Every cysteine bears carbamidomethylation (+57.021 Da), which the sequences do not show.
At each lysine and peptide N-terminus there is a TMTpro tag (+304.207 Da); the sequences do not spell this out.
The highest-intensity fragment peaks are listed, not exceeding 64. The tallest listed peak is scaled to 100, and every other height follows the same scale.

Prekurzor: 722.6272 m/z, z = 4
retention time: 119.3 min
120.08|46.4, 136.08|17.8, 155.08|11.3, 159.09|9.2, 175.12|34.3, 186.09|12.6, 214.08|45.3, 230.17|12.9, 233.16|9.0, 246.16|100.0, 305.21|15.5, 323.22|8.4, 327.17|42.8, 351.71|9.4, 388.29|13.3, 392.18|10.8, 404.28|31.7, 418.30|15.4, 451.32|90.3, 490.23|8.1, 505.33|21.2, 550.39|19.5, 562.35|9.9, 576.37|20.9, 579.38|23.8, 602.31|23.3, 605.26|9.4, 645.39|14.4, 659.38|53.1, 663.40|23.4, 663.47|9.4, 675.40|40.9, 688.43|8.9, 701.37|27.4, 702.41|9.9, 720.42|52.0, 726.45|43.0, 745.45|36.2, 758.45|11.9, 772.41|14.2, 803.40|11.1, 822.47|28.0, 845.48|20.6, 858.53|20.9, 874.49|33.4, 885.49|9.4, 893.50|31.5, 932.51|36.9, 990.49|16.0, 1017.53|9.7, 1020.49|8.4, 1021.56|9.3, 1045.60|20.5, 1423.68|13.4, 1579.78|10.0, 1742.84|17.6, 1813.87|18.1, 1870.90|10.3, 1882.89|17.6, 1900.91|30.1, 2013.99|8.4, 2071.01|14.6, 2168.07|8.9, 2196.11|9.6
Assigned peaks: {"immonium F": 120.08, "immonium Y": 136.08, "y1": 175.12, "y2": 246.16, "cleaved tag": 305.21, "b1": 404.28, "b2": 505.33, "b3": 576.37, "b4-H2O": 645.39, "b4": 663.40, "b5-H2O": 702.41, "b5": 720.42, "b7": 874.49, "y13": 1423.68, "y15": 1579.78, "y16": 1742.84, "y17": 1813.87, "y18-H2O": 1882.89, "y18": 1900.91, "y19": 2013.99, "y20": 2071.01, "y21": 2168.07, "b20": 2196.11}
Putative peptide: VTASGPGLSAYGVPASLPVEFAIDAR with a calcium ion in place of two protons (+37.947 Da); the site is not settled
Chance of being right: 90%
Protein: Filamin-B (Flnb, Q80X90)
Residues: 1520-1545
Neutral mass: 2886.480 Da

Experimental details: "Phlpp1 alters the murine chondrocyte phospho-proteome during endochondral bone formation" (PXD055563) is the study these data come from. Sample organism: Mus musculus. Sample details: material: chondrocytes; extract: total protein (unenriched); fraction: 09. For digestion, trypsin was used. Acquisition was done on Orbitrap Fusion Lumos.